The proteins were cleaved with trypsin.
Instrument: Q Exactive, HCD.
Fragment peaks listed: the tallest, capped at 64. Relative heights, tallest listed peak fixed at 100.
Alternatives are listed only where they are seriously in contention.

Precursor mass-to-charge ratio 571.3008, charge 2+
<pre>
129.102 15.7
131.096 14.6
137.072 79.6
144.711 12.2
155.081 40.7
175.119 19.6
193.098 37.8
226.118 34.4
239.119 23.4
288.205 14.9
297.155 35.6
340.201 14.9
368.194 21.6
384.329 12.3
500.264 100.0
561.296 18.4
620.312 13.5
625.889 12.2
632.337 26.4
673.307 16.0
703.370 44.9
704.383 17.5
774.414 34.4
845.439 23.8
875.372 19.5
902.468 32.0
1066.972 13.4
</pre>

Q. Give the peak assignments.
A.
175.119,y1
288.205,y2
561.296,y5
632.337,y6
703.370,y7
774.414,y8
845.439,y9
902.468,y10
500.264,y11++
297.155,b4
368.194,b5
620.312,b9-H2O
155.081,internal-PG
226.118,internal-APG

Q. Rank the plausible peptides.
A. AAPGAAAAGSEIR
Assignment confidence: very high, 99%

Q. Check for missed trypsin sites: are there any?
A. There are none.

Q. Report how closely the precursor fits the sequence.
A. The mass error is -1.5 ppm, as the calculated m/z is 571.3016.

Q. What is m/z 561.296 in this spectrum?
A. Assignment for m/z 561.296: y5, i.e. the last 5 residues (GSEIR), charge 1+.

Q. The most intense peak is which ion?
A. Ion y11++ is the peak at m/z 500.264: the last 11 residues (PGAAAAGSEIR), charge 2+.